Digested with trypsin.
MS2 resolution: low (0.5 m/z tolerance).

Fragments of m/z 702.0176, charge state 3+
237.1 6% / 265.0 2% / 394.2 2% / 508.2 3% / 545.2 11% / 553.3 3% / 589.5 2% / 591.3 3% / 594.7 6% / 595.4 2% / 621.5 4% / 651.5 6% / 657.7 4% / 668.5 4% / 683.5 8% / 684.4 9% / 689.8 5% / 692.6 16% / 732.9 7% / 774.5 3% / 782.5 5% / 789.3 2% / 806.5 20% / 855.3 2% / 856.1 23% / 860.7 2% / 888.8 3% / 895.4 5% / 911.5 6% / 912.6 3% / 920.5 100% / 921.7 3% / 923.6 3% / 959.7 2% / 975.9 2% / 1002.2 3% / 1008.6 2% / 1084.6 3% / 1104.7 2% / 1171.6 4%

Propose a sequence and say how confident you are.
* TYEVM[Oxidation]YIVR[Label:13C(6)15N(4)]PNIEEDAK[Label:13C(6)15N(2)], probability 99%

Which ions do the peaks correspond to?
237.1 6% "a2" / 265.0 2% "b2" / 394.2 2% "b3" / 508.2 3% "unknown" / 545.2 11% "y9++" / 553.3 3% "unknown" / 589.5 2% "unknown" / 591.3 3% "b9++" / 594.7 6% "y10++" / 595.4 2% "unknown" / 621.5 4% "unknown" / 651.5 6% "y11++" / 657.7 4% "unknown" / 668.5 4% "unknown" / 683.5 8% "unknown" / 684.4 9% "unknown" / 689.8 5% "unknown" / 692.6 16% "unknown" / 732.9 7% "y12++" / 774.5 3% "unknown" / 782.5 5% "unknown" / 789.3 2% "unknown" / 806.5 20% "y13++" / 855.3 2% "unknown" / 856.1 23% "y14++" / 860.7 2% "unknown" / 888.8 3% "unknown" / 895.4 5% "unknown" / 911.5 6% "unknown" / 912.6 3% "unknown" / 920.5 100% "y15++" / 921.7 3% "unknown" / 923.6 3% "y8" / 959.7 2% "unknown" / 975.9 2% "unknown" / 1002.2 3% "y16++" / 1008.6 2% "unknown" / 1084.6 3% "unknown" / 1104.7 2% "unknown" / 1171.6 4% "unknown"